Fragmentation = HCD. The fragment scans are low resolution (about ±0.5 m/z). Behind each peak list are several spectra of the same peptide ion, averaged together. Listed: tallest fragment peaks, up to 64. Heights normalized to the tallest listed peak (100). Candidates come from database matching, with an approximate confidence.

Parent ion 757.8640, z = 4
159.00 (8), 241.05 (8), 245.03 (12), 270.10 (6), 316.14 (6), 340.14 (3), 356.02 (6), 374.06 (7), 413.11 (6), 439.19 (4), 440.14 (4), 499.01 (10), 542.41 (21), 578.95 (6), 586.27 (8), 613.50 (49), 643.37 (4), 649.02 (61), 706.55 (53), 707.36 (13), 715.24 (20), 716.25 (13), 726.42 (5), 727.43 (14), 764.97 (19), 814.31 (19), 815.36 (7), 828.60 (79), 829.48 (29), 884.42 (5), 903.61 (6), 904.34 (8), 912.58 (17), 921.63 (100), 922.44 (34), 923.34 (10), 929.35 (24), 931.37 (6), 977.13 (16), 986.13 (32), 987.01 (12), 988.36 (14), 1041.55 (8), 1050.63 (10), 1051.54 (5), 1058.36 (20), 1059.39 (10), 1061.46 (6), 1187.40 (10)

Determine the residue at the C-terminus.
Arginine, i.e. R.

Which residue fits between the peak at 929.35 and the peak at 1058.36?
The gap amounts to 129.01; the matching residue is glutamate (E) at residue mass 129.04.

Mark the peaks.
316.14: y6++; 439.19: b5-H2O; 440.14: b5-NH3; 499.01: y9++; 542.41: y10++; 586.27: b6; 613.50: y12++; 649.02: y13++; 706.55: y14++; 715.24: b7; 727.43: y7; 814.31: b8; 815.36: b8 isotope; 828.60: y16++; 912.58: y18-H2O++; 921.63: y18++; 929.35: b9; 977.13: y19-H2O++; 986.13: y19++; 1050.63: y20++; 1058.36: b10; 1059.39: b10 isotope; 1187.40: b11

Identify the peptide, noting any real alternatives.
1. KAAGEEEVDEEGEEDDAAASLRPGVTVVR (near certain)

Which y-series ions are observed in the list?
y6, y7, y9, y10, y12, y13, y14, y16, y18, y19 and y20.